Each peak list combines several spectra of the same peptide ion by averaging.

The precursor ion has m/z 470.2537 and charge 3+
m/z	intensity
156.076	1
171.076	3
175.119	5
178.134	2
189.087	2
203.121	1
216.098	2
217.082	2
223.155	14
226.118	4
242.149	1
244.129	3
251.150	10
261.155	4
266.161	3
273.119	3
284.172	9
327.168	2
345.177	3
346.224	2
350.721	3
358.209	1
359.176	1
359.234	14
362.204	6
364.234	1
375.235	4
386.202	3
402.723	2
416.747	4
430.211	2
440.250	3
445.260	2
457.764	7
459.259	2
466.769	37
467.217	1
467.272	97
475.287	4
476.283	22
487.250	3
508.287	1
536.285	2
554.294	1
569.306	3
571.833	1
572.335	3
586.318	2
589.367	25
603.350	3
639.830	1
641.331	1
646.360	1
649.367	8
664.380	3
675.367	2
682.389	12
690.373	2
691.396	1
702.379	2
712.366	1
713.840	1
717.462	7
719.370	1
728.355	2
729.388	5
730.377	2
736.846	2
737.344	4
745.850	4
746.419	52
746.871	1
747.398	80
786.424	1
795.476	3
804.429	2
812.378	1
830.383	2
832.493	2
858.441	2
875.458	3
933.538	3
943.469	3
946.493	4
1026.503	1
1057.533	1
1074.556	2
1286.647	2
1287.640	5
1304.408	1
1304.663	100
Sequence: NTIM[Oxidation]TDKLTSLR, almost certain
Mods: oxidation on M4
Molecular formula: C58H105N17O21S
Matched intensity: 30%
Cleavages seen: 8 of 11
Order not shown by the fragments: N1-T2, I3-M4, S10-L11
Interpreted peaks: 175.119 y1, 375.235 y3, 476.283 y4, 589.367 y5, 717.462 y6, 359.234 y6(2+), 832.493 y7, 416.747 y7(2+), 933.538 y8, 467.272 y8(2+), 216.098 b2, 358.209 y3-NH3, 459.259 y4-NH3, 572.335 y5-NH3, 350.721 y6-NH3(2+), 327.168 int. TDK-H2O, 345.177 int. TDK

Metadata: Sample: Escherichia coli. Fragmentation = HCD.